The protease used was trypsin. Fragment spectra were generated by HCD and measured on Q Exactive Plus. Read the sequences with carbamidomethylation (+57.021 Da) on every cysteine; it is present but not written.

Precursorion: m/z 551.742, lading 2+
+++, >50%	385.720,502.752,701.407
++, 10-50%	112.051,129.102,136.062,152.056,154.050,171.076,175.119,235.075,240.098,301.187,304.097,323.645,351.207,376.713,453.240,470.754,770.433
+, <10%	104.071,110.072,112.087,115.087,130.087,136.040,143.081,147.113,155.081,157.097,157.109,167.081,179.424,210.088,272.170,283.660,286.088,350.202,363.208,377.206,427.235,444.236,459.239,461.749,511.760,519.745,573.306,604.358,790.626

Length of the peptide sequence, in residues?
Residues: 9.

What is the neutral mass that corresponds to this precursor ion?
With 1.00728 as the proton mass, (m/z − 1.00728) × 2 = 1101.469 Da.

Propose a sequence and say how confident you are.
SM[+15.9949]S[+79.9663]PFRGPK [firm, 99%]

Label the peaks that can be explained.
imm(R-NH3) at 112.087 | y1-H2O+ at 129.102 | y1-NH3+ at 130.087 | y1+ at 147.113 | GP internal at 155.081 | b2-CH4SO+ at 171.076 | b2+ at 235.075 | y3+ at 301.187 | b3-H3PO4+ at 304.097 | y6++ at 351.207 | y7-H3PO4++ at 385.720 | y8-H3PO4++ at 459.239 | p-H3PO4++ at 502.752 | p-CH4SO++ at 519.745 | y5+ at 604.358 | y6+ at 701.407 | y7-H3PO4+ at 770.433

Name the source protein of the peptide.
Membrane-associated tyrosine- and threonine-specific cdc2-inhibitory kinase (PKMYT1, Q99640), residues 141 to 149.

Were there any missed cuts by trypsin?
The missed-cleavage count is 1, with no cut after R6.

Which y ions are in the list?
y1, y3, y5 and y6.

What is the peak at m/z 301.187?
The ion observed at m/z 301.187 is y3+. It represents the last 3 residues (GPK), charge 1+.